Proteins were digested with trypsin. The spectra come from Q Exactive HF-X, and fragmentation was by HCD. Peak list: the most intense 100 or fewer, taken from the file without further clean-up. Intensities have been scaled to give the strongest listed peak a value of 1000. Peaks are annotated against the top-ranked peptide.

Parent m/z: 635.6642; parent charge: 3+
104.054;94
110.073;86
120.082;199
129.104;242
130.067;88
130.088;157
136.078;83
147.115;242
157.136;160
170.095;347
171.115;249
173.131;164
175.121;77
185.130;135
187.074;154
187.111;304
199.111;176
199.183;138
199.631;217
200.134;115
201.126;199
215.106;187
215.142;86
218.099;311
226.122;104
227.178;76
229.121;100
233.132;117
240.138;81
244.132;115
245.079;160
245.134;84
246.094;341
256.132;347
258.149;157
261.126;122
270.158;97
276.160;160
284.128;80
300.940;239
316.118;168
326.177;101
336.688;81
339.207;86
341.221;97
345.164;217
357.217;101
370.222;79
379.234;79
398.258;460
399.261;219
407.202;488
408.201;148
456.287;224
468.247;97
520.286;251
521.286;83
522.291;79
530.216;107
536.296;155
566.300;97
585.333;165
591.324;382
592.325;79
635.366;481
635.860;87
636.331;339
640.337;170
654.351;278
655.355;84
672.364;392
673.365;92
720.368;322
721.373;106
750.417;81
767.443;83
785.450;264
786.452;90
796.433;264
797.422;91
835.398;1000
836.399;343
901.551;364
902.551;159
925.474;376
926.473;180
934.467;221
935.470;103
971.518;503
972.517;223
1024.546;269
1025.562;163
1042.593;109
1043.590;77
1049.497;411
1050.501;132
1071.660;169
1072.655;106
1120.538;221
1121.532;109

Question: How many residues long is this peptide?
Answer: Length: 17 residues.

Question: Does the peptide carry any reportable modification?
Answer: No, none.

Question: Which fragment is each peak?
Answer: imm(M) = 104.054, y1-H2O = 129.104, y2-NH3 2+ = 130.067, y1-NH3 = 130.088, y1 = 147.115, b2-H2O = 226.122, b2 = 244.132, y2-H2O = 258.149, y2 = 276.160, internal-DEA = 316.118, b6 2+ = 336.688, b3-H2O = 339.207, b3 = 357.217, y3 = 407.202, b4 = 456.287, y4 = 520.286, y4 isotope = 521.286, b5 = 585.333, y5 = 591.324, y5 isotope = 592.325, b6-H2O = 654.351, b6-H2O isotope = 655.355, b6 = 672.364, b6 isotope = 673.365, y6 = 720.368, y6 isotope = 721.373, b7-H2O = 767.443, b7 = 785.450, b7 isotope = 786.452, y7 = 835.398, y7 isotope = 836.399, y8 = 934.467, y8 isotope = 935.470, b9 = 971.518, b9 isotope = 972.517, y9 = 1049.497, y9 isotope = 1050.501, y10 = 1120.538, y10 isotope = 1121.532

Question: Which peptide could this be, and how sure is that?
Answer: DKLVESIADVDEAIMEK (confidence 99%)

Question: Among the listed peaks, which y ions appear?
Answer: y1, y2, y3, y4, y5, y6, y7, y8, y9 and y10.

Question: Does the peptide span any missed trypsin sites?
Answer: Cleavage did not occur after K2; the total is 1.

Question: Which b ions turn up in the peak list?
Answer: b2, b3, b4, b5, b6, b7 and b9.